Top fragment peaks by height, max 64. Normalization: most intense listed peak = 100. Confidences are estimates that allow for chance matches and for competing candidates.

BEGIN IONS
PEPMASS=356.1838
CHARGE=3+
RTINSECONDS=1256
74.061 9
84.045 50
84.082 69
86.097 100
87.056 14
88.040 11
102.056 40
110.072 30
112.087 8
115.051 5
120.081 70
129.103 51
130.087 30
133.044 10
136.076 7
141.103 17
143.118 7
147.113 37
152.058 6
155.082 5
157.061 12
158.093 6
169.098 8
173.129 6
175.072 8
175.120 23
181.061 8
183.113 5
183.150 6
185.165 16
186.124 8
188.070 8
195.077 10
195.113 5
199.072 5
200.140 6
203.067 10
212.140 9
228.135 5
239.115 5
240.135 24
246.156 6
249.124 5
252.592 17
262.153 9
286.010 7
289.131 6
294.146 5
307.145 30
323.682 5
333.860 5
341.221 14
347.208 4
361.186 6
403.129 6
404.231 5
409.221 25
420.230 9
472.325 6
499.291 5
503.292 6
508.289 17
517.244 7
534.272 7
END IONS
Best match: [Carbamidomethyl]-AKFENLC[Carbamidomethyl]K 0.65; or none of these 0.35
Measured neutral mass: 1065.530 Da
Assignments:
immonium L/I 86.097
immonium F 120.081
immonium K-NH3 84.082
y1-H2O 129.103
immonium E-H2O 84.045
immonium E 102.056
y1 147.113
y2 307.145
y1-NH3 130.087
b2-NH3 240.135
immonium N 87.056
immonium C(cam) 133.044
y3 420.230
y1²⁺ 74.061
y4 534.272
y4-NH3 517.244
b3 404.231

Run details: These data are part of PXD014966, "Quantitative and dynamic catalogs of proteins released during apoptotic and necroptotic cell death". The sample was taken from Homo sapiens. The sample: time: 1 h; method: label-free. Proteolysis was carried out with trypsin. Dissociation method: HCD.